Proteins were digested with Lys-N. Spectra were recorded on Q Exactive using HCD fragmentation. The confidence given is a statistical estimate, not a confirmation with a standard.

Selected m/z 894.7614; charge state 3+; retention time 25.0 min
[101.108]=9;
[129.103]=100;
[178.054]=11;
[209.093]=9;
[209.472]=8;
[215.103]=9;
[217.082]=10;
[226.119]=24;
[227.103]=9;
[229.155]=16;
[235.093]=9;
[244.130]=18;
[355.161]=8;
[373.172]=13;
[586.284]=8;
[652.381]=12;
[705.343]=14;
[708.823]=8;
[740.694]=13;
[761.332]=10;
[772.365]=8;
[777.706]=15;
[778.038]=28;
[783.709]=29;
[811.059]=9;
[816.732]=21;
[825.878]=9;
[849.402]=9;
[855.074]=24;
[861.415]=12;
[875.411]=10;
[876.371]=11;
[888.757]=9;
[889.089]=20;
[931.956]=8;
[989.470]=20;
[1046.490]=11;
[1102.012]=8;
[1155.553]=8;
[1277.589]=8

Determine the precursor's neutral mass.
2681.262 Da, where the mass equals 3 times (m/z − 1.00728).

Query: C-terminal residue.
It is threonine (T).

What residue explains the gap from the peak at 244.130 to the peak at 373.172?
The match is glutamate (E): gap 129.042, residue mass 129.043.

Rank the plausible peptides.
  KDESSVDDAQANRPHVLDNKEVDT	99%

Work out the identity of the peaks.
226.12 is b2-18; 989.47 is b18^2; 889.09 is precursor-17^3; 244.13 is b2; 705.34 is y6; 373.17 is b3; 1046.49 is b19^2; 761.33 is b7; 875.41 is b16^2; 217.08 is y2-18; 235.09 is y2; 888.76 is precursor-18^3; 227.10 is b2-17; 825.88 is b15^2; 215.10 is internal VD; 101.11 is a1; 931.96 is b17^2; 1277.59 is y23^2; 708.82 is b13^2; 355.16 is b3-18; 1155.55 is y21^2

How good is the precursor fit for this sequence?
With a calculated m/z of 894.7582, the error comes to +3.5 ppm.

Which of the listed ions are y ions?
y2, y6, y21 and y23.